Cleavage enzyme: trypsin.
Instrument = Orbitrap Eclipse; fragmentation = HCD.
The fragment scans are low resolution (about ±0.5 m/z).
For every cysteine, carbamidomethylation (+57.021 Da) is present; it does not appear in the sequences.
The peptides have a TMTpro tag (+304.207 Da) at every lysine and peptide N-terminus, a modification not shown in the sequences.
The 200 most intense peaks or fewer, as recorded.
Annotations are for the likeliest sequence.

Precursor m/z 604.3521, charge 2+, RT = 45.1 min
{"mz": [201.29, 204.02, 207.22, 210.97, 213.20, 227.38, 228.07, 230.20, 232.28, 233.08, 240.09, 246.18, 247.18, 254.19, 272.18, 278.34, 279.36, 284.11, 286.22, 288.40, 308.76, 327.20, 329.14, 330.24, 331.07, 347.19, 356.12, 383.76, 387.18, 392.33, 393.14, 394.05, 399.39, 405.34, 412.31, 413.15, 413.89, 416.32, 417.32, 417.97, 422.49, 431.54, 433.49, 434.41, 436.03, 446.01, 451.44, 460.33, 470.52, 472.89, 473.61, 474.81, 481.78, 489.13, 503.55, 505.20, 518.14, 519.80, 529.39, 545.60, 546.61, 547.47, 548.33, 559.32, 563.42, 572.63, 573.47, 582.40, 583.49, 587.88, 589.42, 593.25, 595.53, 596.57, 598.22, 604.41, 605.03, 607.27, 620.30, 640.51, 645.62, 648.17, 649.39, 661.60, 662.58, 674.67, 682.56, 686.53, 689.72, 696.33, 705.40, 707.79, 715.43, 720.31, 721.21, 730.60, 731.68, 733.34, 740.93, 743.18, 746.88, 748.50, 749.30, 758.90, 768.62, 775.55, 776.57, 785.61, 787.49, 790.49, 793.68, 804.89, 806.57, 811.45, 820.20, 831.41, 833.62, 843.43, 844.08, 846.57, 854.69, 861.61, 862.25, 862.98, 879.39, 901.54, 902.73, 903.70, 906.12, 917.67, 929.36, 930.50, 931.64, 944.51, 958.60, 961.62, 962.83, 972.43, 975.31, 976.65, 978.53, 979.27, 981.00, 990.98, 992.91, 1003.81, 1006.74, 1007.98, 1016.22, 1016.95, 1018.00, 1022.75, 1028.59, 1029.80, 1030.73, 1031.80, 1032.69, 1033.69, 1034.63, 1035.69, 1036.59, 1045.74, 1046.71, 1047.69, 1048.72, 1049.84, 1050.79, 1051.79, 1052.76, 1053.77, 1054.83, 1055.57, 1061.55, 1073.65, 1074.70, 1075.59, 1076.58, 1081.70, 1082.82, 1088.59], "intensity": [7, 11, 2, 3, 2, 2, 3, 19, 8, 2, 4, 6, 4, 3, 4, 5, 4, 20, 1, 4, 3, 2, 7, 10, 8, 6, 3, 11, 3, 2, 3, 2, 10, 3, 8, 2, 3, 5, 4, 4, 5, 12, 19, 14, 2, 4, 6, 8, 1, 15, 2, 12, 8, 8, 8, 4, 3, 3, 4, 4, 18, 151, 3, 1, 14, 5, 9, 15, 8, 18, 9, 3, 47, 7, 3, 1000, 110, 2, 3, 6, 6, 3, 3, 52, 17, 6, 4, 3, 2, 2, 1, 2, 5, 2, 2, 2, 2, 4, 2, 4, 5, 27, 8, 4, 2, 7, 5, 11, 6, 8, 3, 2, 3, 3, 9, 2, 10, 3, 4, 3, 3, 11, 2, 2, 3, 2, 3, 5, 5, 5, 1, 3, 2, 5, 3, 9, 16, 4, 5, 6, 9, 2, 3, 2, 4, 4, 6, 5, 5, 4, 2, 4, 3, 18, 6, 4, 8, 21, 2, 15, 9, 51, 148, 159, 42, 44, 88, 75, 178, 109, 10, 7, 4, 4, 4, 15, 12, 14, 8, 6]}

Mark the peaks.
547.47 y5, 775.55 y7, 433.49 b1, 546.61 b2, 661.60 b3, 748.50 b4, 861.61 b5, 962.83 b6, 1033.69 b7, 595.53 parent-H2O(2+), 548.33 y5+i, 662.58 b3+i, 1034.63 b7+i

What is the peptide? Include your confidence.
QLDSLTAR
Probability correct: 99%
Next best: none

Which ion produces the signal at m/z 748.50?
m/z 748.50 is identified as b4, representing the first 4 residues (QLDS), charge 1+.

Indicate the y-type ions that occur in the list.
y5 and y7.

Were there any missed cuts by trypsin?
There are none.

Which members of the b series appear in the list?
b1, b2, b3, b4, b5, b6 and b7.